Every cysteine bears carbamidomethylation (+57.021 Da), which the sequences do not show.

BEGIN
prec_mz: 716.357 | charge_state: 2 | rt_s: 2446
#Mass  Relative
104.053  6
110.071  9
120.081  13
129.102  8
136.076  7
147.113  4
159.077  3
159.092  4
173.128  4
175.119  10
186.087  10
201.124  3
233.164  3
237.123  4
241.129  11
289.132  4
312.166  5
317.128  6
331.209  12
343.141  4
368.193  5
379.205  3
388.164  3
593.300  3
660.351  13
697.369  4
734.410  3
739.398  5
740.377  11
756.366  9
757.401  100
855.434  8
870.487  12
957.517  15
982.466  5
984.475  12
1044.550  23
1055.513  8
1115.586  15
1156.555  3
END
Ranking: {"AGGMASSLPPGSMIR": "very high"}
Intensity explained: 63% | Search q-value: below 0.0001
Fragment ions: 175.119 y1; 660.351 y6; 757.401 y7; 379.205 y7^2+; 870.487 y8; 957.517 y9; 1044.550 y10; 1115.586 y11; 186.087 b3; 317.128 b4; 388.164 b5; 739.398 y7-H2O; 740.377 y7-NH3; 289.132 a4; 159.077 internal AS; 173.128 internal SL-CO; 201.124 internal SL; 104.053 M immonium

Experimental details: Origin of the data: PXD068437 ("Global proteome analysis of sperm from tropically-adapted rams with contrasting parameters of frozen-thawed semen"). Material from Ovis aries was analysed. Recorded for this sample: strain: hair sheep. Protein cleavage by trypsin. The measurements were made on Q Exactive Plus.